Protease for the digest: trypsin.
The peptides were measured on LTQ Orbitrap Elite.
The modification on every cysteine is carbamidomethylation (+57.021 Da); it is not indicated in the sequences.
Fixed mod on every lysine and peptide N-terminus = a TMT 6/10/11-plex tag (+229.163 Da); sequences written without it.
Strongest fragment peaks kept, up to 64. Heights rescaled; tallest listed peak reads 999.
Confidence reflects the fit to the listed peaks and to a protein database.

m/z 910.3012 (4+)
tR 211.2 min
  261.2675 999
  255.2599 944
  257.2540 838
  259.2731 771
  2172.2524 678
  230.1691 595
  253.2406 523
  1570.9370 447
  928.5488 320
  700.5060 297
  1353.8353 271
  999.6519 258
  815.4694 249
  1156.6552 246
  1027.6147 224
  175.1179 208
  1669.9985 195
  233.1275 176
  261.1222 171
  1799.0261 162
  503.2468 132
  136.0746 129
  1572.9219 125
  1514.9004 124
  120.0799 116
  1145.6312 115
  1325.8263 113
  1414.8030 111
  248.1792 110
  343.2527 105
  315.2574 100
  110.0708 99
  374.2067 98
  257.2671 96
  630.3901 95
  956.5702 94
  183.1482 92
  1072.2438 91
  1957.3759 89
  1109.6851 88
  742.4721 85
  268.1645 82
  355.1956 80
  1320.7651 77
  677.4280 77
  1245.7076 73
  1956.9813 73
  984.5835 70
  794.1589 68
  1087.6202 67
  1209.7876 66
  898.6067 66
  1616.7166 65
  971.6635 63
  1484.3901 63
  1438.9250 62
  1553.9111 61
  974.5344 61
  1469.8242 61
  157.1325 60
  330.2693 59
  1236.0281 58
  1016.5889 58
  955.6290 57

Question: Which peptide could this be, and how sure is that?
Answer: IKPTTPLGSLPYLEVGKEVLGQSLAIAR, probability 0.99

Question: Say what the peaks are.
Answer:
- y1, 175.1179
- y6, 630.3901
- y8, 815.4694
- y9, 928.5488
- y10, 1027.6147
- y11, 1156.6552
- y13, 1570.9370
- y14, 1669.9985
- y15, 1799.0261
- y16++, 956.5702
- y18, 2172.2524
- y26++, 1469.8242
- b1, 343.2527
- b2, 700.5060
- b4, 898.6067
- b5, 999.6519
- b7, 1209.7876
- b9, 1353.8353
- b9++, 677.4280
- y13-NH3, 1553.9111
- a1, 315.2574
- a5, 971.6635
- int PLG, 268.1645
- int PLGS, 355.1956
- int LPY, 374.2067
- int PYLE, 503.2468
- imm. Y, 136.0746
- tag ion, 230.1691

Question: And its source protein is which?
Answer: Prostaglandin-H2 D-isomerase / glutathione transferase (MGAL_10B073518, A0A8B6DIX4), residues 43 to 70.

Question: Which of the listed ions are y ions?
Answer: y1, y6, y8, y9, y10, y11, y13, y14, y15, y16, y18 and y26.

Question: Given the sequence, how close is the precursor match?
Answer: -0.9 ppm, based on a calculated m/z of 910.3020.

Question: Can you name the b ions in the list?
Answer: b1, b2, b4, b5, b7 and b9.